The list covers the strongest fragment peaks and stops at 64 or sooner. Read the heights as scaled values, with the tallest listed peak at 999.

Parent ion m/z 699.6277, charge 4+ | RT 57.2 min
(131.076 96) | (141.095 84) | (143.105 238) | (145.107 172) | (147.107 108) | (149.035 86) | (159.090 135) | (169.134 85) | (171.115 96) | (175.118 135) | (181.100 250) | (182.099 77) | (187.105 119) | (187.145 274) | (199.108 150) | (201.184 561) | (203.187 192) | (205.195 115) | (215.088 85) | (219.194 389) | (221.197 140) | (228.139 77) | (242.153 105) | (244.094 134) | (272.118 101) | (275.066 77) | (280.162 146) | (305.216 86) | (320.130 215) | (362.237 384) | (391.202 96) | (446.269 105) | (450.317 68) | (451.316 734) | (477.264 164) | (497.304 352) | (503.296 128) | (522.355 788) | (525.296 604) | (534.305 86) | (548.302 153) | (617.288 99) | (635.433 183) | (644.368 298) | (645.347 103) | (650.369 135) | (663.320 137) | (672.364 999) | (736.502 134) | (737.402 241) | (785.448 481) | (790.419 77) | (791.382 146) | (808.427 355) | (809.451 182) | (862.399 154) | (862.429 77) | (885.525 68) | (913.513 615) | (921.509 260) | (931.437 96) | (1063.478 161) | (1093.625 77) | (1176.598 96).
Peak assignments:
| m/z | ion |
|---|---|
| 451.316 | y(1) +K[+304.2054] |
| 522.355 | y(2) +A |
| 635.433 | y(3) +I |
| 362.237 | b(1) +[+304.2054]-G |
| 525.296 | b(2) +Y |
| 672.364 | b(3) +F |
| 785.448 | b(4) +I |
| 913.513 | b(5) +Q |
| 497.304 | a(2) |
| 644.368 | a(3) |
| 199.108 | PT internal |
| 244.094 | QD internal |
| 617.288 | PTVFGD internal |
Sequences that fit:
#1 [+304.2054]-GYFIQPTVFGDVQDGMTIAK[+304.2054], probability 90%
Modified residues: an iTRAQ 8-plex tag on the N-terminus and an iTRAQ 8-plex tag on K20
Theoretical neutral mass: 2794.4825 Da
Mass error: -0.3 ppm
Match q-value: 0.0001
Protein: Aldehyde dehydrogenase, mitochondrial (ALDH2, P05091)
Protein positions: 395-414
Protein's organism: Homo sapiens
Order not fixed by the main ion series: P6-T17
Likely also present: [+304.2054]-GDADQASNILASFGLSAR (3+), giving y(1) 175.118, y(4) 446.269, y(5) 503.296, b(4) 663.320, b(5) 791.382, y(8) 808.427, y(9) 921.509

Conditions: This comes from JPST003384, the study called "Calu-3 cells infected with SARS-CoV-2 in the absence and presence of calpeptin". Sample origin: Homo sapiens. Conditions of this sample: strain: Calu-3; material: cells. The sample was digested using trypsin. Instrument | TripleTOF 5600.